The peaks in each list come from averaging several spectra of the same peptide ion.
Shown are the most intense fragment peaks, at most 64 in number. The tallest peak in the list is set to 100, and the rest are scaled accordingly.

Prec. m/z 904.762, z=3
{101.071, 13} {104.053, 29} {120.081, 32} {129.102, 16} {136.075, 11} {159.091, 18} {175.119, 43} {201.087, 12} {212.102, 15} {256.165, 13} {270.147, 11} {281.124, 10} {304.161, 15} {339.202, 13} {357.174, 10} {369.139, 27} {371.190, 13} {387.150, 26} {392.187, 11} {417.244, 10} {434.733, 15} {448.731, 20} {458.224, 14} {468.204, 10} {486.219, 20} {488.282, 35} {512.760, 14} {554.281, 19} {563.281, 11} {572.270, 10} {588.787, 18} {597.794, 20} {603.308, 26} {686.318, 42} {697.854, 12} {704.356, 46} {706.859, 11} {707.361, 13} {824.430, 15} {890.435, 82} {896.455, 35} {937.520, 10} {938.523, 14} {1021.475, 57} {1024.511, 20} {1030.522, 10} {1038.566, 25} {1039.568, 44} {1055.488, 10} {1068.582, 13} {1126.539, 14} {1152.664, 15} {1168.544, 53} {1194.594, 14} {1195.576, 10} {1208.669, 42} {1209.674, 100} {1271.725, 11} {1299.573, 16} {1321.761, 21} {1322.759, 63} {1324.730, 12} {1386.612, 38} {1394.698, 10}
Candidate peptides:
1) MPTLEN(+0.98)PIQTSISMFMWTDAIER - 60%
2) MPTLENPIQ(+0.98)TSISMFMWTDAIER - 35%
Protein: Dimethyl sulfoxide reductase DmsA (dmsA, P18775)
Residues: 432-454
Explained peaks, assuming the first:
{101.071, 13}(immonium Q) {104.053, 29}(immonium M) {120.081, 32}(immonium F) {129.102, 16}(none) {136.075, 11}(none) {159.091, 18}(immonium W) {175.119, 43}(y(1)) {201.087, 12}(none) {212.102, 15}(none) {256.165, 13}(none) {270.147, 11}(none) {281.124, 10}(none) {304.161, 15}(y(2)) {339.202, 13}(int PIQ) {357.174, 10}(none) {369.139, 27}(none) {371.190, 13}(none) {387.150, 26}(none) {392.187, 11}(none) {417.244, 10}(y(3)) {434.733, 15}(none) {448.731, 20}(none) {458.224, 14}(none) {468.204, 10}(none) {486.219, 20}(none) {488.282, 35}(y(4)) {512.760, 14}(none) {554.281, 19}(none) {563.281, 11}(none) {572.270, 10}(b(5)) {588.787, 18}(none) {597.794, 20}(none) {603.308, 26}(y(5)) {686.318, 42}(none) {697.854, 12}(none) {704.356, 46}(y(6)) {706.859, 11}(none) {707.361, 13}(none) {824.430, 15}(none) {890.435, 82}(y(7)) {896.455, 35}(none) {937.520, 10}(none) {938.523, 14}(none) {1021.475, 57}(y(8)) {1024.511, 20}(none) {1030.522, 10}(none) {1038.566, 25}(none) {1039.568, 44}(none) {1055.488, 10}(none) {1068.582, 13}(none) {1126.539, 14}(b(10)) {1152.664, 15}(none) {1168.544, 53}(y(9)) {1194.594, 14}(none) {1195.576, 10}(none) {1208.669, 42}(none) {1209.674, 100}(none) {1271.725, 11}(none) {1299.573, 16}(y(10)) {1321.761, 21}(none) {1322.759, 63}(none) {1324.730, 12}(none) {1386.612, 38}(y(11)) {1394.698, 10}(none)

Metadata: The sample was obtained from Escherichia coli. Fragment ions were generated by HCD.